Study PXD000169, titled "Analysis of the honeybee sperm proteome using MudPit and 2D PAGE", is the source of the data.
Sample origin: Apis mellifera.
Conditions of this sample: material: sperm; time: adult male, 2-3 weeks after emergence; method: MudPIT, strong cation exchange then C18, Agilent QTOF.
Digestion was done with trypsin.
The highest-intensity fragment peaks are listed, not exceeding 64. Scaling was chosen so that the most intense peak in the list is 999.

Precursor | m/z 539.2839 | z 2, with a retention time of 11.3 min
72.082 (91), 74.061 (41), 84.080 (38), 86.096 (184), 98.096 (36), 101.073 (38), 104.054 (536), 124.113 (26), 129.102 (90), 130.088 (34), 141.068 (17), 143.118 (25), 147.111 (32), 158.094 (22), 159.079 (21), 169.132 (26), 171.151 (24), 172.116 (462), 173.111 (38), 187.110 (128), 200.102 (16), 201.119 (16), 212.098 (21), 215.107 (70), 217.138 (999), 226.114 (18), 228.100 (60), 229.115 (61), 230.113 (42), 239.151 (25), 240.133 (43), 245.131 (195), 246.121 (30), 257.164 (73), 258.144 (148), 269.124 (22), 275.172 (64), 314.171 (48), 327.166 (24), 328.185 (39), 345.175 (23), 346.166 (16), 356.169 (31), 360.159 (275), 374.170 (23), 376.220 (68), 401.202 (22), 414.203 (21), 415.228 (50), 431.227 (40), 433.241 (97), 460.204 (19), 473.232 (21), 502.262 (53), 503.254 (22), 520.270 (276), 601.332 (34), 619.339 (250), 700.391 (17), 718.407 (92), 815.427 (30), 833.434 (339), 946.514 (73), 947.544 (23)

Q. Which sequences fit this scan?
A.
1. MLDVVSGTQK | 99%

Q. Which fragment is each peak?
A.
  217.138 a2
  104.054 imm. M
  833.434 y8
  520.270 y5
  360.159 b3
  619.339 y6
  245.131 b2
  86.096 imm. L/I
  258.144 y2-NH3
  187.110 internal-VS
  433.241 y4
  718.407 y7
  72.082 imm. V
  129.102 y1-H2O
  946.514 y9
  257.164 y2-H2O
  376.220 y3
  275.172 y2
  229.115 internal-LD
  502.262 y5-H2O
  415.228 y4-H2O
  314.171 internal-DVV
  230.113 internal-TQ
  74.061 imm. T
  328.185 internal-LDV
  101.073 imm. Q
  84.080 imm. K-NH3
  601.332 y6-H2O
  130.088 y1-NH3
  147.111 y1
  815.427 y8-H2O
  345.175 internal-VSGT
  374.170 internal-SGTQ
  401.202 internal-DVVS
  503.254 y5-NH3
  159.079 internal-GT
  212.098 internal-TQ-H2O
  700.391 y7-H2O
  141.068 internal-GT-H2O
  201.119 internal-LD-CO

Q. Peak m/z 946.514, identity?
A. You are looking at y9 at m/z 946.514, which corresponds to the last 9 residues (LDVVSGTQK), charge 1+.